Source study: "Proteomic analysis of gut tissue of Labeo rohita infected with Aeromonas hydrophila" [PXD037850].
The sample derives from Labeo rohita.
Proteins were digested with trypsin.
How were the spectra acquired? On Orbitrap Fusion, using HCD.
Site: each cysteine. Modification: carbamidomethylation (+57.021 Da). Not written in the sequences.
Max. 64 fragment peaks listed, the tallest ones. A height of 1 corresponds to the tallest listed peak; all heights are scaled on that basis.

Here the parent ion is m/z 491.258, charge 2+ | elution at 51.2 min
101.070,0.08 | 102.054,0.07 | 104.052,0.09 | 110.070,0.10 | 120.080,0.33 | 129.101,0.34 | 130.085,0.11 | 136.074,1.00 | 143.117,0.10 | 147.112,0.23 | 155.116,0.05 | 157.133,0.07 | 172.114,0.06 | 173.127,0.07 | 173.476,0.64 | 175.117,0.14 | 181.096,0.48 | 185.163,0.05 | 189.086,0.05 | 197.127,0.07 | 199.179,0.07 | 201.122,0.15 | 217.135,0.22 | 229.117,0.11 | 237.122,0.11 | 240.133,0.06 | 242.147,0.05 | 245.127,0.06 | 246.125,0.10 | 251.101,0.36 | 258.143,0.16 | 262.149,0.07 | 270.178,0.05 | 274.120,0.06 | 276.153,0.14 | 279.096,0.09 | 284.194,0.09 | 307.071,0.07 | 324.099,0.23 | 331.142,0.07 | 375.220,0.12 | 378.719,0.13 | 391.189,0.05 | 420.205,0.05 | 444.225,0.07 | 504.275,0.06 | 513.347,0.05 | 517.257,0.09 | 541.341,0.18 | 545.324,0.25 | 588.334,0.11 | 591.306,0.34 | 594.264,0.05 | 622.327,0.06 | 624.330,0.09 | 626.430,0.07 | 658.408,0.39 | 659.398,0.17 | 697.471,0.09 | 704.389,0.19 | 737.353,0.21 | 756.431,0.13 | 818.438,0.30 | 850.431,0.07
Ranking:
  YCLGIVEK, 0.99
PTMs: only the fixed ones | Formula: C44H72N10O13S | Explained intensity: 37% | Bonds covered: 6 of 7 | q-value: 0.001 | Measured neutral mass: 980.501 Da
Assignments:
- y1, 147.11
- y2, 276.15
- y3, 375.22
- y5, 545.32
- y6, 658.41
- y7, 818.44
- b2, 324.10
- y1-H2O, 129.10
- y1-NH3, 130.09
- y2-H2O, 258.14
- internal GIV, 270.18
- internal LGI, 284.19
- internal CLG, 331.14
- internal CLGI, 444.23
- imm E, 102.05
- imm Y, 136.07
Probably co-isolated: DYISIESR, charge 2, m/z 491.75; its peaks: y1 175.12, y2 262.15, b2 279.10, y3 391.19, y4 504.28, y5 591.31, y6 704.39